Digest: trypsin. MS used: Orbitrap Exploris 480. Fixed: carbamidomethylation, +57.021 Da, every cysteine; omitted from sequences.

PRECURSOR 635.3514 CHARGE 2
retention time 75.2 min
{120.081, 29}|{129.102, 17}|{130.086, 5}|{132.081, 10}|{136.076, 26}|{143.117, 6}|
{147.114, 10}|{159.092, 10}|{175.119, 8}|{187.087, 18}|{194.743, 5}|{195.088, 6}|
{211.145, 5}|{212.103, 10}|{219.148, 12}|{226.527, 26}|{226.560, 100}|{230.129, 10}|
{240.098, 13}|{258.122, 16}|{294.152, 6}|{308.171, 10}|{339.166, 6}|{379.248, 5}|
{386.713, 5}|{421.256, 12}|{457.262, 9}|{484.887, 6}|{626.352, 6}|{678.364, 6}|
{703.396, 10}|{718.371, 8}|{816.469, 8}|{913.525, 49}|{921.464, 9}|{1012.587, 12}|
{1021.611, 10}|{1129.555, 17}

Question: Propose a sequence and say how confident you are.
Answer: QEVPLQWLTR (99%)

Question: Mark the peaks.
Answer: 159.09 is W immonium; 175.12 is y1; 240.10 is b2-H2O; 339.17 is b3-H2O; 457.26 is y7++; 626.35 is prec-H2O++; 703.40 is y5; 816.47 is y6; 913.53 is y7; 1012.59 is y8